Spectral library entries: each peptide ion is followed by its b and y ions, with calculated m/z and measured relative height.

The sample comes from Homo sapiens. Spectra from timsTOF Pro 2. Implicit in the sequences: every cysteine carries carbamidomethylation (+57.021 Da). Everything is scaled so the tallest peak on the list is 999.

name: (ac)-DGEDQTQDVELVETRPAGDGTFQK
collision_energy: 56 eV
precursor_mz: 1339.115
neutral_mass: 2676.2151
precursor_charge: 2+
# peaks
1647.834	287 y15
1405.707	999 y13
1177.596	390 y11
1076.548	431 y10
920.447	376 y9
823.394	890 y8
752.357	732 y7
580.309	431 y5
523.287	979 y4
END

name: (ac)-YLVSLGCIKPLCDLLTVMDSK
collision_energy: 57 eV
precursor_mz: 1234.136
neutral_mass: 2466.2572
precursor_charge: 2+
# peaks
1519.786	227 y13
1391.691	655 y12
1076.581	145 b9
948.486	834 b8
906.496	634 y8
835.402	861 b7
680.328	358 y6
675.371	172 b6
618.350	999 b5
579.281	847 y5
505.266	799 b4
480.212	972 y4
349.172	386 y3
234.145	717 y2
END

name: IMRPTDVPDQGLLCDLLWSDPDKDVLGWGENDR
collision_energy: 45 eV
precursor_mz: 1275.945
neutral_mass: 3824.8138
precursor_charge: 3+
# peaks
1500.708	577 y13
1106.050	375 b19++
1025.508	951 b9
946.438	596 y8
912.953	538 b16++
833.354	394 y7
813.429	970 b7
750.857	730 y13++
714.360	807 b6
662.340	999 b12++
END

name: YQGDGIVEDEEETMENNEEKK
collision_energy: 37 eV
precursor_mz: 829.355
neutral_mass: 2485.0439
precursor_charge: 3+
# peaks
1509.637	344 y12
1122.510	372 y9
1106.464	339 b10
1097.968	999 y19++
1069.458	594 y18++
1021.462	366 y8
1011.944	788 y17++
983.433	488 y16++
926.891	588 y15++
890.421	377 y7
877.357	500 y14++
862.394	539 b8
761.379	461 y6
733.352	527 b7
647.336	172 y5
626.280	516 y10++
464.178	439 b4
404.250	466 y3
381.193	821 y6++
292.129	439 b2
END

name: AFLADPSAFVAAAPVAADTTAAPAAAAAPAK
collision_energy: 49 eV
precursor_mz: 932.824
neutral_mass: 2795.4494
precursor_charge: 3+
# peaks
1233.137	732 y28++
1226.638	169 y14
1197.619	697 y27++
1140.105	605 y26++
1091.579	950 y25++
1012.544	781 y23++
1010.563	999 y12
782.920	612 y18++
684.859	950 y16++
518.261	443 b5
403.234	999 b4
332.197	345 b3
315.203	872 y3
END

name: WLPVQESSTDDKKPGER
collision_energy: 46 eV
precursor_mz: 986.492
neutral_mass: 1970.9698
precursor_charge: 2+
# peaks
1348.634	527 y12
1219.591	320 y11
1045.527	487 y9
840.425	375 b7
829.453	461 y7
714.426	304 y6
624.350	401 b5
496.292	999 b4
458.236	923 y4
END

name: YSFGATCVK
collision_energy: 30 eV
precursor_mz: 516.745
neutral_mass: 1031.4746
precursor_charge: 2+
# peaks
869.419	488 y8
787.308	476 b7
782.387	999 y7
635.318	619 y6
578.297	410 y5
507.260	606 y4
455.193	630 b4
406.212	541 y3
251.103	476 b2
END

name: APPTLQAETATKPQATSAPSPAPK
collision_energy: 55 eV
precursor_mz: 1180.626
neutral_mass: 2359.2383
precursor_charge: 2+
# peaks
1279.700	213 y13
1151.605	273 y12
1081.552	643 b11
980.505	328 b10
909.468	389 b9
855.457	310 y9
808.420	278 b8
679.377	407 b7
667.377	407 y7
608.340	606 b6
596.340	657 y6
480.282	999 b5
412.255	472 y4
END